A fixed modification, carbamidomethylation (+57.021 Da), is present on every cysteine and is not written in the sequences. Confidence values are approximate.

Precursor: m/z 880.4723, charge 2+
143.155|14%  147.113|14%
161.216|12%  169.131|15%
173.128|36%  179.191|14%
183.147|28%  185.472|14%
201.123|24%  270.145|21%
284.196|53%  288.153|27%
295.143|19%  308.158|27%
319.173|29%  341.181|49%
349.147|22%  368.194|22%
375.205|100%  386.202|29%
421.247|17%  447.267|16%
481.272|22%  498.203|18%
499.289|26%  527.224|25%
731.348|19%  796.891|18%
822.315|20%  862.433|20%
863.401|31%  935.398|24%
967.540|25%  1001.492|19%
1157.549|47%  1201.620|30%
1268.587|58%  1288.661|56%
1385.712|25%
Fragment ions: 147.11 y1, 173.13 a2, 201.12 b2, 270.15 b3-H2O, 284.20 internal GLI, 288.15 b3, 341.18 b4-H2O, 375.21 y3, 967.54 y9, 1201.62 b12, 1288.66 y12
Best match: SLSALSAYHTGLIAPMK (90%)
PTMs: none
Formula: C79H130N20O23S
Calculated monoisotopic mass: 1758.9338 Da
Precursor mass error: -2.2 ppm
Intensity explained: 40%
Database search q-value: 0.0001
Measured neutral mass: 1758.930 Da

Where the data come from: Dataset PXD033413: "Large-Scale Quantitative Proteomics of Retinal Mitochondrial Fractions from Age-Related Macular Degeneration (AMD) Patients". organism=Homo sapiens. Recorded for this sample: material: retinal pigment epithelium, organelle-enriched fraction; clinical group: no AMD (Minnesota Grading System stage 1). The proteins were cleaved with trypsin. Spectra were acquired on Orbitrap Fusion Lumos.